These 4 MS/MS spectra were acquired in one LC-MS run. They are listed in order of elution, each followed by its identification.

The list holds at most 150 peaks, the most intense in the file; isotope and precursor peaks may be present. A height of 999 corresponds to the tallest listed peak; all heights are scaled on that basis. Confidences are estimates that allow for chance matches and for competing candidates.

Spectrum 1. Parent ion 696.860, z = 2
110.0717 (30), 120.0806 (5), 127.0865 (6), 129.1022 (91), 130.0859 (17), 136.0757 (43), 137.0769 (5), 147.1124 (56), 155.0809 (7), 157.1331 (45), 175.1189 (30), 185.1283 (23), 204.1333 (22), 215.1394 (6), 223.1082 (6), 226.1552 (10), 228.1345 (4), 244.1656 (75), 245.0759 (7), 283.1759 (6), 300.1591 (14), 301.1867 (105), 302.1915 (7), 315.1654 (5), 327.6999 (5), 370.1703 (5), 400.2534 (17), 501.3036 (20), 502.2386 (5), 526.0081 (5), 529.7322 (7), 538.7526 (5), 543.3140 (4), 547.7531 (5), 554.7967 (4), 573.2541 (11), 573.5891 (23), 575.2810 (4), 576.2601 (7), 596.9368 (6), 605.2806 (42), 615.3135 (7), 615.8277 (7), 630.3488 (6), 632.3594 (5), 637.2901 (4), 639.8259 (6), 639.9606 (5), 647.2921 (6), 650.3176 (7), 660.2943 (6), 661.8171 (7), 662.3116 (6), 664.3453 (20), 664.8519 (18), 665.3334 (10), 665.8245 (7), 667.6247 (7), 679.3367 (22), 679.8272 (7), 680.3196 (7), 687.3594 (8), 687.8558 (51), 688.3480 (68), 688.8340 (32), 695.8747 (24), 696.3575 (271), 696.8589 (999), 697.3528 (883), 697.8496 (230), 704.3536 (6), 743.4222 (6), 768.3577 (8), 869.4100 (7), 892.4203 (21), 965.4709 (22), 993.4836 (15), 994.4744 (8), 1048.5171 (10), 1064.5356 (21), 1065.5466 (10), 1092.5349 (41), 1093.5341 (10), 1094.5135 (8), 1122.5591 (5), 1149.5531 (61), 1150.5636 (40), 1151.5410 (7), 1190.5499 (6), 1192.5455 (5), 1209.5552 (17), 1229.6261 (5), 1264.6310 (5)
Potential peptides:
1) YSNERIETVGPK: secure
Molecular formula: C60H97N17O21
Monoisotopic mass: 1391.7045 Da
Matched intensity: 47%
Bonds covered: 8 of 11
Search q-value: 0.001
Measured neutral mass: 1391.705 Da
Peak annotations: precursor^2+ 696.8589, y3 301.1867, y1-H2O 129.1022, y2 244.1656, precursor-NH3^2+ 688.3480, b10 1149.5531, y1 147.1124, precursor-H2O^2+ 687.8558, immonium Y 136.0757, b9 1092.5349, b10 isotope 1150.5636, a9 1064.5356, b7 892.4203, y5 501.3036, y1-NH3 130.0859, y4 400.2534, y2-H2O 226.1552, b9 isotope 1093.5341, a9 isotope 1065.5466, internal GP 155.0809, y3 isotope 302.1915, y7 743.4222, internal GP-CO 127.0865, y6 630.3488, a2 223.1082, y3-H2O 283.1759, y11 1229.6261, immonium Y isotope 137.0769, b10^2+ 575.2810

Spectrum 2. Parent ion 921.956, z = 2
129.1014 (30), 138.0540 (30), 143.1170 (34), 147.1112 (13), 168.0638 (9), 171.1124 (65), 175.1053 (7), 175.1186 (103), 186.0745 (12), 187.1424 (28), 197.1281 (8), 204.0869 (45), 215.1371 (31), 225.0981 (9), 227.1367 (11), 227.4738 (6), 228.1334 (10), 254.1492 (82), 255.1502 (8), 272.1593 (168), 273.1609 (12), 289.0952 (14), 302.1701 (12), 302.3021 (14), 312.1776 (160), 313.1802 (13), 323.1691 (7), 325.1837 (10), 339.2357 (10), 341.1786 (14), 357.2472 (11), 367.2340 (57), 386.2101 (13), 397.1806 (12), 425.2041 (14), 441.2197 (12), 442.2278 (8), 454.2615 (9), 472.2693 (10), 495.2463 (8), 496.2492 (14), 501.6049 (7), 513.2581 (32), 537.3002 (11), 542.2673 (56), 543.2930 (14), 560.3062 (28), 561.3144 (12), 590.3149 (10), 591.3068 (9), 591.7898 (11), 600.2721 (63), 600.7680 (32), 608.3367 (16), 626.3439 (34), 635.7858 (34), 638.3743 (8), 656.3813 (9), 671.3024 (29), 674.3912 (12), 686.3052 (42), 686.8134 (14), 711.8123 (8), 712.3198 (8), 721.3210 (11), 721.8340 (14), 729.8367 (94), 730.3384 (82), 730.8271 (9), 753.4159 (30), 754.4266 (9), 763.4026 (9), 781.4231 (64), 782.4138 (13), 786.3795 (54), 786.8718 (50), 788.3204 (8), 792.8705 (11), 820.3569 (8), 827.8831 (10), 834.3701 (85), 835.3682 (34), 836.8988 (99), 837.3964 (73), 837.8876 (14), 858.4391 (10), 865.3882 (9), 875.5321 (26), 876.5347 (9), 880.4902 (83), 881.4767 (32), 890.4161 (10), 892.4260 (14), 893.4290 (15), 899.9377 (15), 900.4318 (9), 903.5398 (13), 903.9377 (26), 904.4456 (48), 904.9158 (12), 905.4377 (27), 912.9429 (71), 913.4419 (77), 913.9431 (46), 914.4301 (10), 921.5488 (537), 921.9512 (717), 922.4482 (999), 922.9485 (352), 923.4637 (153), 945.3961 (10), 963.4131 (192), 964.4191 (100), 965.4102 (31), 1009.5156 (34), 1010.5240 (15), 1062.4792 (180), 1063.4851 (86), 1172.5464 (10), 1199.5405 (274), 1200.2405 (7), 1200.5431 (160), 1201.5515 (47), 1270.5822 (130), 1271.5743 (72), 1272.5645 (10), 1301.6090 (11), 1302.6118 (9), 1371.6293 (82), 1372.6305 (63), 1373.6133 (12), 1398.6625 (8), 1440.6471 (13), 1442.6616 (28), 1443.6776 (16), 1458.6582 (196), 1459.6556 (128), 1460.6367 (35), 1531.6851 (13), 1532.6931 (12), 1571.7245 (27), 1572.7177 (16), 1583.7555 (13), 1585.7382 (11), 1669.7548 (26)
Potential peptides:
1) GITISTAHVEYETEHR: secure
Molecular formula: C79H123N23O28
Monoisotopic mass: 1841.8908 Da
Matched intensity: 76%
Bonds covered: 15 of 15
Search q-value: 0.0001
Measured neutral mass: 1841.897 Da
Peak annotations: precursor^2+ isotope 922.4482, precursor^2+ 921.9512, precursor^2+ 2nd isotope 922.9485, y9 1199.5405, y12 1458.6582, y7 963.4131, y8 1062.4792, b3 272.1593, y9 isotope 1200.5431, y2 312.1776, y10 1270.5822, y12 isotope 1459.6556, y1 175.1186, y7 isotope 964.4191, y14^2+ 836.8988, y12^2+ 729.8367, y8 isotope 1063.4851, y6 834.3701, b9 880.4902, y12^2+ isotope 730.3384, y11 1371.6293, b3-H2O 254.1492, precursor-H2O^2+ isotope 913.4419, y14^2+ isotope 837.3964, y10 isotope 1271.5743, precursor-H2O^2+ 912.9429, b2 171.1124, b8 781.4231, y9^2+ 600.2721, y11 isotope 1372.6305, b4-H2O 367.2340, y4 542.2673, y13^2+ 786.3795, y9 2nd isotope 1201.5515, precursor-H2O^2+ 2nd isotope 913.9431, y11^2+ 686.3052, b7-H2O 626.3439, b10 1009.5156, y10^2+ 635.7858, y6 isotope 835.3682, a2 143.1170, y9^2+ isotope 600.7680, internal IT 215.1371, y5 671.3024, internal IT-CO 187.1424, y13 1571.7245, y13 isotope 1572.7177, b10 isotope 1010.5240, y15^2+ 893.4290, y2 isotope 313.1802, y12-H2O 1440.6471, internal STAH 397.1806, b3 isotope 273.1609, y3 441.2197, internal TIS 302.1701, b12 1301.6090, y12-NH3^2+ 721.3210, y14-H2O^2+ 827.8831, b5 472.2693, y7-H2O 945.3961, b5-H2O 454.2615, b12 isotope 1302.6118, b8-H2O 763.4026, internal IT-H2O 197.1281, b3-H2O isotope 255.1502

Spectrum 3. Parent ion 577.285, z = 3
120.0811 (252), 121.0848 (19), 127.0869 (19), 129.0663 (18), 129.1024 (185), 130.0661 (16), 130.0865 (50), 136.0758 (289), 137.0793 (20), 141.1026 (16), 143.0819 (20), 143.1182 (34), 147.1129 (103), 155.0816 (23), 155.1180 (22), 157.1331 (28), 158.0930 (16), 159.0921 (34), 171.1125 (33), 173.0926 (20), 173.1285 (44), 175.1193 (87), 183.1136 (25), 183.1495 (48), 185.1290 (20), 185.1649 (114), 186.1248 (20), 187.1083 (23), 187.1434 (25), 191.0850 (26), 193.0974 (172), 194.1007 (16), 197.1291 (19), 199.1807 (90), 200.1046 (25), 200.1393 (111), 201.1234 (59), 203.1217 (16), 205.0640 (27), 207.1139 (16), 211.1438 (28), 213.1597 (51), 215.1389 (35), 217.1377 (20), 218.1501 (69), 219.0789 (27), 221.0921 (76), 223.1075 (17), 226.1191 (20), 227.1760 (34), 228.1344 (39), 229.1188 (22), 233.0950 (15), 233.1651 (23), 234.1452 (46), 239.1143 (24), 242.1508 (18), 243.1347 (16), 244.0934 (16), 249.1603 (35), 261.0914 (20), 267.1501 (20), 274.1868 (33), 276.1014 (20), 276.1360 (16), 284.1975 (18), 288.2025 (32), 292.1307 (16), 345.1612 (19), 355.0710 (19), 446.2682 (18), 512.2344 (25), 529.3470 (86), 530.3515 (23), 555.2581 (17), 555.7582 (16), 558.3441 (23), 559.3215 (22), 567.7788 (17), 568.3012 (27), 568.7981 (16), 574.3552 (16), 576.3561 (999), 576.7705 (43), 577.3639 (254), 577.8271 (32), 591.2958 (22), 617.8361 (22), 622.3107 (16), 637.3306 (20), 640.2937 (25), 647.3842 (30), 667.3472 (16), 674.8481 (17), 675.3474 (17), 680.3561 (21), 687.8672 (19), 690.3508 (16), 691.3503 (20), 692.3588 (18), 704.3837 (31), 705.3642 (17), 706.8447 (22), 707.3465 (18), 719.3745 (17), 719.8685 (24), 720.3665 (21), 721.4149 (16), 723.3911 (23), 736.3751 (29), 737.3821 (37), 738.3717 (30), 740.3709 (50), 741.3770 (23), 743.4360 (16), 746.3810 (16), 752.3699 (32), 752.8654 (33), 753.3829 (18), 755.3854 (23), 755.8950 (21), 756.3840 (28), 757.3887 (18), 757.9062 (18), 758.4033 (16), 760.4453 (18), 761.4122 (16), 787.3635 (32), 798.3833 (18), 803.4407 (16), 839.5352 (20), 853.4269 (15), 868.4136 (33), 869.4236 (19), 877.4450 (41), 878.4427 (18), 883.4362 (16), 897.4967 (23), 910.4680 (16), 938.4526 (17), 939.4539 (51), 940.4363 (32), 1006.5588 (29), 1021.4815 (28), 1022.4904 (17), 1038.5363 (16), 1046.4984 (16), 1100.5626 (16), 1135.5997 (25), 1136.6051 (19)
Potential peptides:
1) GYAGM[Oxidation]VEGDIFKLDAK: secure
Molecular formula: C77H120N18O25S
Monoisotopic mass: 1728.8393 Da
Matched intensity: 28%
Bonds covered: 9 of 15
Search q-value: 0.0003
Measured neutral mass: 1728.833 Da
Peak annotations: immonium Y 136.0758, immonium F 120.0811, y1-H2O 129.1024, a2 193.0974, y2-H2O 200.1393, y1 147.1129, b2 221.0921, y2 218.1501, y2-NH3 201.1234, y1-NH3 130.0865, y9 1006.5588, y10^2+ 568.3012, y10 1135.5997, y13^2+ 719.8685, y14^2+ 755.3854, y11^2+ 617.8361, y13^2+ isotope 720.3665, y12^2+ 691.3503, internal AGM[Oxidation] 276.1014, immonium Y isotope 137.0793, y13-CH4SO^2+ 687.8672, y10 isotope 1136.6051, immonium F isotope 121.0848, a2 isotope 194.1007, y10^2+ isotope 568.7981, y14-H2O^2+ 746.3810, y5 574.3552, b3 292.1307

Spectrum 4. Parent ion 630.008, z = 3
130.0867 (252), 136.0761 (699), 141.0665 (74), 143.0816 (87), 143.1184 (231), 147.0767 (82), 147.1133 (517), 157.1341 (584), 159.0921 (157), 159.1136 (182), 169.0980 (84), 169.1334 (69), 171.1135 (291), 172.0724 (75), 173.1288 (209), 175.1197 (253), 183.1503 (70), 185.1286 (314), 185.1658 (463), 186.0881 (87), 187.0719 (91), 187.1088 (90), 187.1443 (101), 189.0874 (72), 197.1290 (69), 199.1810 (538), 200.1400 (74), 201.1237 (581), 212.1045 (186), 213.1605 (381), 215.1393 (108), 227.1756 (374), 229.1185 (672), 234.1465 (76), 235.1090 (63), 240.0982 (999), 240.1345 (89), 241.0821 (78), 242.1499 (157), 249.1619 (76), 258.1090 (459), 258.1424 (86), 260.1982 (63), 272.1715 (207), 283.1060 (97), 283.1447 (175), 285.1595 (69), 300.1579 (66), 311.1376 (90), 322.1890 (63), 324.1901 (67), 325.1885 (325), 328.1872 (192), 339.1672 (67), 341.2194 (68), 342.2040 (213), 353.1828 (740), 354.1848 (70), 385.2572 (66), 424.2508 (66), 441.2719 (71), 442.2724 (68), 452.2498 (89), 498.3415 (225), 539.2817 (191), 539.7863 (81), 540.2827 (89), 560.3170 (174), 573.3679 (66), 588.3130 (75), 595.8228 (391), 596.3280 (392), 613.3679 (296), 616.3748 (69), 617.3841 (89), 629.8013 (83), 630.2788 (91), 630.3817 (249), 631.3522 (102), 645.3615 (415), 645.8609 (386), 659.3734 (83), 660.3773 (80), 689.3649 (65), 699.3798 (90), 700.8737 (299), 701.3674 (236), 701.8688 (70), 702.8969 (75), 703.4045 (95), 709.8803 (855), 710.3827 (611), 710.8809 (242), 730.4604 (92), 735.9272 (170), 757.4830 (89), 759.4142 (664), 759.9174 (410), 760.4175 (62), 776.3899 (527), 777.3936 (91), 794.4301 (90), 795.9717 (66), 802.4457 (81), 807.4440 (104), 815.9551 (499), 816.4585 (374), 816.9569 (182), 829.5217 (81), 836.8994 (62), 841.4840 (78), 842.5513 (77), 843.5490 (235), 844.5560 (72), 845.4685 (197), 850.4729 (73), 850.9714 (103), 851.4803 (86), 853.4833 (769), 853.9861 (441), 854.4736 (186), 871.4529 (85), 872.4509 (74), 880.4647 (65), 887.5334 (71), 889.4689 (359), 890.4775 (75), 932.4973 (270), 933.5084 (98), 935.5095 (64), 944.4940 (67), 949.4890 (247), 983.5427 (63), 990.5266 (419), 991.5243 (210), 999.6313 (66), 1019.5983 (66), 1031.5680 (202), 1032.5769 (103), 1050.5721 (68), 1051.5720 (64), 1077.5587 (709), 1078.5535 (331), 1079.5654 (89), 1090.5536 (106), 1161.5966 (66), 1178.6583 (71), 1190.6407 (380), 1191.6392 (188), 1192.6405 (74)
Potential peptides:
1) EQLVEVLSTLTDREQK: secure
Molecular formula: C80H138N22O30
Monoisotopic mass: 1886.9949 Da
Matched intensity: 46%
Bonds covered: 11 of 15
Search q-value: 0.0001
Measured neutral mass: 1887.002 Da
Peak annotations: b2-H2O 240.0982, y12^2+ 709.8803, b3-H2O 353.1828, y9 1077.5587, y13^2+ 759.4142, y12^2+ isotope 710.3827, y6 776.3899, y1 147.1133, y14^2+ 815.9551, b2 258.1090, y8 990.5266, y11^2+ 645.3615, y13^2+ isotope 759.9174, y10^2+ isotope 596.3280, y10^2+ 595.8228, y11^2+ isotope 645.8609, y10 1190.6407, y14^2+ isotope 816.4585, y7 889.4689, y9 isotope 1078.5535, y12-H2O^2+ 700.8737, y1-NH3 130.0867, y12^2+ 2nd isotope 710.8809, internal LVE 342.2040, y8 isotope 991.5243, internal VEV 328.1872, y9^2+ 539.2817, y10 isotope 1191.6392, y14^2+ 2nd isotope 816.9569, y4 560.3170, y14-NH3^2+ 807.4440, y6 isotope 777.3936, b7-NH3 794.4301, y9 2nd isotope 1079.5654, b4-H2O 452.2498, y2-NH3 258.1424, b15^2+ 871.4529, y9^2+ isotope 539.7863, b2-NH3 241.0821, y7 isotope 890.4775, y10 2nd isotope 1192.6405, internal LVEV 441.2719, b3-H2O isotope 354.1848, internal QLV 341.2194, internal LVE-H2O 324.1901, y13^2+ 2nd isotope 760.4175

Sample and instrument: Digest: trypsin.